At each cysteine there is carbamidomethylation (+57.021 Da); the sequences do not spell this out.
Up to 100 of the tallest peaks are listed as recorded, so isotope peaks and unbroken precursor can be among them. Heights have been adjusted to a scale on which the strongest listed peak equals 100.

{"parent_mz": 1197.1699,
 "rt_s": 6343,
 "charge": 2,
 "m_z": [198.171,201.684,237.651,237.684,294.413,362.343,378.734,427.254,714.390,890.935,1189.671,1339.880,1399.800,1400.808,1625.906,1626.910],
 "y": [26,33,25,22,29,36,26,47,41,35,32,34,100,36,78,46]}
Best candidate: VLVDINNPEPLIQTAK(+42.01)TTLGSK
Confidence in the match: tentative
Alternative assignments: VLVDINNPEPLIQTAKTTLGSK(+42.01) - speculative
Same sequence; the site is what is uncertain.
Ion assignments for the leading candidate: 1399.80 [y13], 1625.91 [y15], 427.25 [b4], 1626.91 [y15 isotope], 1400.81 [y13 isotope], 1189.67 [y11]

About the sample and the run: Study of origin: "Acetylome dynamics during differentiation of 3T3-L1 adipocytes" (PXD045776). The sample is from Mus musculus. Recorded for this sample: strain: 3T3-L1; material: differentiating adipocyte cells; extract: acetyl-lysine peptide immunoaffinity enrichment. The proteins had been digested by trypsin. Instrument used: Q Exactive HF.